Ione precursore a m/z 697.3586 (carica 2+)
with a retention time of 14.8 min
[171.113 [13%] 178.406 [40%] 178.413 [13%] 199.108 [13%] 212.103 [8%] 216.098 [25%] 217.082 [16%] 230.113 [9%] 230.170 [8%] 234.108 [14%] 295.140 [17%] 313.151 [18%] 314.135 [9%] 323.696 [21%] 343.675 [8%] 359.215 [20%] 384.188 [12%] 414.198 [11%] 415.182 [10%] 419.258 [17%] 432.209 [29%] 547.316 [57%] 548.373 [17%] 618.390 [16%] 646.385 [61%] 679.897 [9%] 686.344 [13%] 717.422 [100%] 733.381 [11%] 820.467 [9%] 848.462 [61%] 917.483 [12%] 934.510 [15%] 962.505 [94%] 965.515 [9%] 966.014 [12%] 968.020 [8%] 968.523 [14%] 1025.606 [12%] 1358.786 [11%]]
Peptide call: [TMTpro]-NQVAMNPTNT
Confidence in the match: 99%
Elemental formula: C51[13C]7H97N15[15N]2O20S
Calculated monoisotopic mass: 1392.6992 Da
Error: +2.5 ppm
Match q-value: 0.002
Observed mass: 1392.703 Da
Termini: one end was not made by the enzyme
Residues whose order the peaks leave open: P7-T8, N9-T10
Explained peaks:
171.113: int VA
199.108: int PT
212.103: int NP
216.098: y2-H2O
217.082: y2-NH3
234.108: y2
295.140: int NPT-H2O
313.151: int NPT
414.198: y4-H2O
415.182: y4-NH3
419.258: b1
432.209: y4
547.316: b2
618.390: a3
646.385: b3
717.422: b4
820.467: a5
848.462: b5
934.510: a6
962.505: b6

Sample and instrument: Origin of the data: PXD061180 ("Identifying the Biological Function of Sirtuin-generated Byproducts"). The analysed material came from Homo sapiens. The sample: strain: HCT116; material: cell lysate; extract: soluble fraction after 48-58 °C heat gradient; multiplexed treatments: water control, O-acetyl-ADP-ribose, ADP-ribose, nicotinamide, NAD, AMP (1 mM each). Peptides were generated by digestion with trypsin. Fragmentation by HCD; spectra measured on Orbitrap Fusion Lumos.